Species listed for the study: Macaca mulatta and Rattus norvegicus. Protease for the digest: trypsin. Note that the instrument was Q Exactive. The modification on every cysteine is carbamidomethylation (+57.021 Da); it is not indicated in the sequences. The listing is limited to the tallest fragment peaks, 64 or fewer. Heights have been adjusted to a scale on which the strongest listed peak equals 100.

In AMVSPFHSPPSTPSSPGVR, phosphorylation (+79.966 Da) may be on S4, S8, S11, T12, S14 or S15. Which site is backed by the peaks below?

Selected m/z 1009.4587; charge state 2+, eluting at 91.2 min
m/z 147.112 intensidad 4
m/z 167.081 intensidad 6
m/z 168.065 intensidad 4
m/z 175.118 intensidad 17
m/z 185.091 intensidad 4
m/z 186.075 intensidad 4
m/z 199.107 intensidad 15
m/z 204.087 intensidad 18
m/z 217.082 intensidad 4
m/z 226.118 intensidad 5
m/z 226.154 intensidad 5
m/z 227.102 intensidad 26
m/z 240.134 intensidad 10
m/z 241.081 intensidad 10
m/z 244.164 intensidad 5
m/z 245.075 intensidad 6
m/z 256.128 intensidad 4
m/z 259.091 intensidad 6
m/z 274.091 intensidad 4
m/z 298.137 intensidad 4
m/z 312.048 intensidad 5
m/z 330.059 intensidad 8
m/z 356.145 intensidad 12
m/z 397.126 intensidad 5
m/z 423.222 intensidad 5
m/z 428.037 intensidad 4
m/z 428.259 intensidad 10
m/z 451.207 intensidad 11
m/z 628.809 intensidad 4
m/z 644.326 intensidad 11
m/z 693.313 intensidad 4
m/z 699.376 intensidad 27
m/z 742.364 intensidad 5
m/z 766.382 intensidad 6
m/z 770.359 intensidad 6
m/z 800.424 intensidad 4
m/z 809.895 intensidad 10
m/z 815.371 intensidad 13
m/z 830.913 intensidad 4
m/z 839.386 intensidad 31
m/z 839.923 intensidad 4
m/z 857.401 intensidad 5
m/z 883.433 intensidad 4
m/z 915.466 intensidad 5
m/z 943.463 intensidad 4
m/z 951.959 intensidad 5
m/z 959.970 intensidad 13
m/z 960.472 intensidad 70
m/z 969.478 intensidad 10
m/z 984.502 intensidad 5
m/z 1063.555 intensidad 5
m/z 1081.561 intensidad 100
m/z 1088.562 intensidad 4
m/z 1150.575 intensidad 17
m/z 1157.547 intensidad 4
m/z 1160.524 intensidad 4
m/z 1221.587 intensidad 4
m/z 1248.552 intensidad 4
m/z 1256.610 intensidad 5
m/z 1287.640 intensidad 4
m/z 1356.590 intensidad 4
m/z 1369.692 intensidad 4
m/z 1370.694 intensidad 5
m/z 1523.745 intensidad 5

The modified site is S8, giving AMVSPFHS(ph)PPSTPSSPGVR. Putting the modification on S8 matches y10 at 984.502 and y11 at 1081.561; putting it on S11 does not. The fragment evidence, b7 at 770.359, y15^2 at 815.371 and y12 at 1248.552, agrees with S8 but not with S4. y8 at 800.424, y10 at 984.502 and y11 at 1081.561 can be matched with the modification on S8, but not with it on T12.

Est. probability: 90%
Interpreted peaks: 175.118 y1 +R | 428.259 y4 +PGV | 699.376 y7 +PSS | 800.424 y8 +T | 984.502 y10 +PS | 1081.561 y11 +P | 1248.552 y12 +S(ph) | 693.313 y13^2 +H | 815.371 y15^2 +PF | 770.359 b7 | 1063.555 y11-18 | 1150.575 y12-98 | 1287.640 y13-98 | 644.326 y13-98^2 | 766.382 y15-98^2 | 809.895 y16-98^2 | 839.386 b8-98 | 742.364 a7 | 960.472 precursor-98^2 | 167.081 int(SP-18) | 185.091 int(SP) | 199.107 int(TP)